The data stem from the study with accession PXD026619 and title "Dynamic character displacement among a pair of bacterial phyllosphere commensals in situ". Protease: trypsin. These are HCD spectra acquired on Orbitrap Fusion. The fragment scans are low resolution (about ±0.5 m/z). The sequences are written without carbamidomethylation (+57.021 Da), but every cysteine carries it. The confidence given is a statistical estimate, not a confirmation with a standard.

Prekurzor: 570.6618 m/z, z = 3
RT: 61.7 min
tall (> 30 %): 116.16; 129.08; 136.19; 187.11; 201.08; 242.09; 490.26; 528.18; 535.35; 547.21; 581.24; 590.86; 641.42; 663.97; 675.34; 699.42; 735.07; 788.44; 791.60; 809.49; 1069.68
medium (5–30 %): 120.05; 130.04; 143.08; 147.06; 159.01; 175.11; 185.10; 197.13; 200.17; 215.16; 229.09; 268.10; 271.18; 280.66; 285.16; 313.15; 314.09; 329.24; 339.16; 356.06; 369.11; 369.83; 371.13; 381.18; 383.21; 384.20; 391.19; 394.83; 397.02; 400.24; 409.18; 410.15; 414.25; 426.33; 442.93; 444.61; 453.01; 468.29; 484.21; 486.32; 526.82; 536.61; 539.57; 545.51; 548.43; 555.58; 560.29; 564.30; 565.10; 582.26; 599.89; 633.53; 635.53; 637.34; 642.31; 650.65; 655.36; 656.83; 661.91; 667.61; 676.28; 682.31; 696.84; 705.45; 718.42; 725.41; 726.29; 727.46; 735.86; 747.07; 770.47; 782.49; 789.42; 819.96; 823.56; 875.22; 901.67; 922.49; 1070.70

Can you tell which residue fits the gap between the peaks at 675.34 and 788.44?
The residue mass of leucine or isoleucine (L/I) is 113.08, which matches the gap of 113.10.

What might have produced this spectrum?
AGLAAKEPAILDRWAK (prob. 0.99)

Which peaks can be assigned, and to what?
b2 129.08
y1 147.06
immonium W 159.01
y2-H2O 200.17
y2-NH3 201.08
b3 242.09
a4 285.16
b4 313.15
b8^2+ 369.83
y13^3+ 490.26
y14^3+ 528.18
y9^2+ 535.35
y15^3+ 547.21
y4 560.29
y10^2+ 599.89
b7 641.42
b7 13C 642.31
y11^2+ 663.97
y5 675.34
y12^2+ 699.42
y13^2+ 735.07
b14^2+ 747.07
y6-H2O 770.47
b15^2+ or y14-H2O^2+ 782.49
y6 788.44
y6 13C 789.42
y14^2+ 791.60
b9 809.49
y15^2+ 819.96
y7 901.67
b10 922.49
y9 1069.68
y9 13C 1070.70

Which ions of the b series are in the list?
b2, b3, b4, b7, b8, b9, b10 and b14.